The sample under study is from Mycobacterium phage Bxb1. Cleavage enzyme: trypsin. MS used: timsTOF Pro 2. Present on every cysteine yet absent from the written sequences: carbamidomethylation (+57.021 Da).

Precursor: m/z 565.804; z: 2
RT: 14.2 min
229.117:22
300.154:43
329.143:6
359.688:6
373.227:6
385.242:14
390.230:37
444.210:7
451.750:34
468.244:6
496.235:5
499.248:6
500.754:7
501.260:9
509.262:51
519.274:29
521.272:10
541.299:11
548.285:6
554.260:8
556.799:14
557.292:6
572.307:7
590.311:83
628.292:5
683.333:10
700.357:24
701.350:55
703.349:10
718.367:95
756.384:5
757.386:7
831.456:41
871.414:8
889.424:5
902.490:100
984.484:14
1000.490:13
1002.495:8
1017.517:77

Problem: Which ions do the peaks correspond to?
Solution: 229.12 -> b2, 300.15 -> b3, 329.14 -> int. QAE, 359.69 -> y6 2+, 390.23 -> y3, 451.75 -> y8 2+, 500.75 -> y9-NH3 2+, 501.26 -> y4-H2O, 509.26 -> y9 2+, 519.27 -> y4, 541.30 -> b5, 556.80 -> prec-H2O 2+, 557.29 -> prec-NH3 2+, 572.31 -> y5-H2O, 590.31 -> y5, 700.36 -> y6-H2O, 701.35 -> y6-NH3, 718.37 -> y6, 831.46 -> y7, 902.49 -> y8, 984.48 -> b9, 1000.49 -> y9-NH3, 1017.52 -> y9

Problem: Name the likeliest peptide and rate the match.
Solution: IDALQAEKDK
Confidence: near certain

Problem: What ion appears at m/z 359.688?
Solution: At m/z 359.688: y6 2+, corresponding to the last 6 residues (QAEKDK), charge 2+.

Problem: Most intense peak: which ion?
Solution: m/z 902.490 represents y8, namely the last 8 residues (ALQAEKDK), charge 1+.

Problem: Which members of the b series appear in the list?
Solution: b2, b3, b5 and b9.

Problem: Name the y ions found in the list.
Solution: y3, y4, y5, y6, y7, y8 and y9.